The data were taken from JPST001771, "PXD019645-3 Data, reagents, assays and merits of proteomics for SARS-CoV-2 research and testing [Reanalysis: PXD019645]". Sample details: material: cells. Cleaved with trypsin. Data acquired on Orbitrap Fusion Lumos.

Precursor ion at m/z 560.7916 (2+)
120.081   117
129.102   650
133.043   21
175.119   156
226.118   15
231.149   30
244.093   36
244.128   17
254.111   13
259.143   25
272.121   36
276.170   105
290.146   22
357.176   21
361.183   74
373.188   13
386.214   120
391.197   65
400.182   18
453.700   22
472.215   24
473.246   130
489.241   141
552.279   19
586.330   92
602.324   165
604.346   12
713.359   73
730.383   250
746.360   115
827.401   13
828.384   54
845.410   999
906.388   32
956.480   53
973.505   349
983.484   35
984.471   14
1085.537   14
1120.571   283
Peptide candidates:
* FKDQLQADR, 0.99
Modified residues: none; Elemental formula: C48H77N15O16; Theoretical neutral mass: 1119.5673 Da; Stretches of unproven order: none
Fragment matches:
mz,ion
120.08,imm F
175.12,y1
244.09,int. DQ
244.13,int. KD
259.14,b2-NH3
276.17,b2
290.15,y2
357.18,int. DQL
361.18,y3
373.19,b3-H2O
391.20,b3
472.22,y4-NH3
489.24,y4
552.28,parent-NH3++
602.32,y5
713.36,y6-NH3
730.38,y6
827.40,y7-H2O
828.38,y7-NH3
845.41,y7
956.48,y8-NH3
973.51,y8
1120.57,parent